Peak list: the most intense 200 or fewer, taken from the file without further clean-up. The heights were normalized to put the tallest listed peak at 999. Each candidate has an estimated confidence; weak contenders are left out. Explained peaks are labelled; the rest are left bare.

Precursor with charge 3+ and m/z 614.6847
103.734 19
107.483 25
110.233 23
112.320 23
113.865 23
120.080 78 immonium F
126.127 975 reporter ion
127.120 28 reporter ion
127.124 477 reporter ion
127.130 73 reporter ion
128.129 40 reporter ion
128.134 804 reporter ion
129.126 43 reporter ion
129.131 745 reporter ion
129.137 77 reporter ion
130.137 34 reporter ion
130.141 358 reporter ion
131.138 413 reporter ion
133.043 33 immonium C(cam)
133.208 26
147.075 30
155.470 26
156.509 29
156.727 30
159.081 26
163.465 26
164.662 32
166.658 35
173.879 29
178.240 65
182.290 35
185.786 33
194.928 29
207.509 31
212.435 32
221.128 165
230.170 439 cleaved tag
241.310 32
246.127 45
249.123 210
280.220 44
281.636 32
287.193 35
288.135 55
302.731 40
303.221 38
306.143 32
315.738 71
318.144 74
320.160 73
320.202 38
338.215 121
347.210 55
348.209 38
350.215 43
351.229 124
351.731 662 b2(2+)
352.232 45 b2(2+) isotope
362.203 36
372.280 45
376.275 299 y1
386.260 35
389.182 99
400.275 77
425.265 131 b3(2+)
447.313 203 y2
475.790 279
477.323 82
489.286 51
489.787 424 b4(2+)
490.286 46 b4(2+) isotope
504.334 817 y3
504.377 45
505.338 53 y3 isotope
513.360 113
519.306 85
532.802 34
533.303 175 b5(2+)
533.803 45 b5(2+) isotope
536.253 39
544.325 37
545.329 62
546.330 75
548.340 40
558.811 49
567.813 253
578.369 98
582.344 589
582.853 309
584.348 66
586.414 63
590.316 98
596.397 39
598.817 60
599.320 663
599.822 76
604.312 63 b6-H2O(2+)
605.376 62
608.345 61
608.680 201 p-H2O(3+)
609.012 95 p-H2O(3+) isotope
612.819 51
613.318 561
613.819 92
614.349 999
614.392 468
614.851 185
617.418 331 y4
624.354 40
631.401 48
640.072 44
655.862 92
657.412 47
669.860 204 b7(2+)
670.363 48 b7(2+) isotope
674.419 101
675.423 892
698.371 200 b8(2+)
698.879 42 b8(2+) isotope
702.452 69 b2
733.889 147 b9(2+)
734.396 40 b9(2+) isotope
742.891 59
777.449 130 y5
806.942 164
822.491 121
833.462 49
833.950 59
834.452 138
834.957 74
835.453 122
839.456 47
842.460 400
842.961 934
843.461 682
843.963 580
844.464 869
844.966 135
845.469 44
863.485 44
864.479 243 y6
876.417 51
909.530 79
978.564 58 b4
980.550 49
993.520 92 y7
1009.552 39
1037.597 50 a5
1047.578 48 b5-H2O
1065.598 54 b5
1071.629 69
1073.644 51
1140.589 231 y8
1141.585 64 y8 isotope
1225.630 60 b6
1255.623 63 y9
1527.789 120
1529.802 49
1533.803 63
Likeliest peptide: [+229.1629]-K[+229.1629]DFESC[+57.0215]LGAK[+229.1629] - confident
Formula: C73[13C]12H139N16[15N]3O23S; Calculated monoisotopic mass: 1841.0326 Da; Mass error: -0.2 ppm; Bond coverage: 9 of 9; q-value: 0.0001; Protein: Iron-responsive element-binding protein 1 (ACO1, A0ABI7X6T6); Species: Felis catus; Measured neutral mass: 1841.032 Da; Order not fixed by the main ion series: none

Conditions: The sample material stems from Felis catus. Recorded for this sample: material: kidney medulla. Proteins were digested with trypsin. Measured on Orbitrap Fusion Lumos.